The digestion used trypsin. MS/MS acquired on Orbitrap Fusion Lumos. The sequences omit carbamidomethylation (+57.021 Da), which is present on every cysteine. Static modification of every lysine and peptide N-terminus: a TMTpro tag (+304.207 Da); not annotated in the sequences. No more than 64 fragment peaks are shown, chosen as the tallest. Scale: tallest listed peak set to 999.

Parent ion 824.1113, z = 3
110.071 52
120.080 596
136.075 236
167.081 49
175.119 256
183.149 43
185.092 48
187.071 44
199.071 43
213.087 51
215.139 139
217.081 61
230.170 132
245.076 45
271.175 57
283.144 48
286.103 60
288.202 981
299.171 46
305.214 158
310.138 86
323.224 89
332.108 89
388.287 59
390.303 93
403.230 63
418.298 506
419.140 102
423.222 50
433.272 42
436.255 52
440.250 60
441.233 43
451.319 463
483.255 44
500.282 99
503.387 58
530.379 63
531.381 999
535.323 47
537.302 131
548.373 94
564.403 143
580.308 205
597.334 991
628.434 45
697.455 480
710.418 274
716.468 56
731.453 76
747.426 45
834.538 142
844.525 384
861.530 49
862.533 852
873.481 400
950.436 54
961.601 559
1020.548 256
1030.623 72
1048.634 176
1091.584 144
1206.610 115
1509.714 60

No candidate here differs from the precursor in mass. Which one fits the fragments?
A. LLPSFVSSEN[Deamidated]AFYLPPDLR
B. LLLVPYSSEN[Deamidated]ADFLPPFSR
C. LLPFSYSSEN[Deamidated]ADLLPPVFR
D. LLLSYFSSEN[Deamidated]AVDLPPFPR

Choose A, LLPSFVSSEN[Deamidated]AFYLPPDLR. Series b and y, matched ions: 18 for A, 3 for B, 5 for C and 3 for D.

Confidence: secure
Matched peaks: 120.080 (imm. F), 136.075 (imm. Y), 167.081 (int. PS-H2O), 175.119 (y1), 185.092 (int. PS), 187.071 (int. N[Deamidated]A), 199.071 (int. SE-H2O), 213.087 (int. PD), 217.081 (int. SE), 245.076 (int. EN[Deamidated]), 271.175 (y2-NH3), 288.202 (y2), 299.171 (y5²⁺), 305.214 (cleaved tag), 310.138 (int. PPD), 332.108 (int. SEN[Deamidated]), 390.303 (a1), 403.230 (y3), 418.298 (b1), 419.140 (int. SSEN[Deamidated]), 423.222 (int. LPPD), 483.255 (y4-NH3), 500.282 (y4), 503.387 (a2), 531.381 (b2), 580.308 (y5-NH3), 597.334 (y5), 628.434 (b3), 697.455 (b4-H2O), 710.418 (y6), 834.538 (a5), 844.525 (b5-H2O), 862.533 (b5), 873.481 (y7), 961.601 (b6), 1020.548 (y8), 1030.623 (b7-H2O), 1048.634 (b7), 1091.584 (y9), 1206.610 (y10), 1509.714 (y13)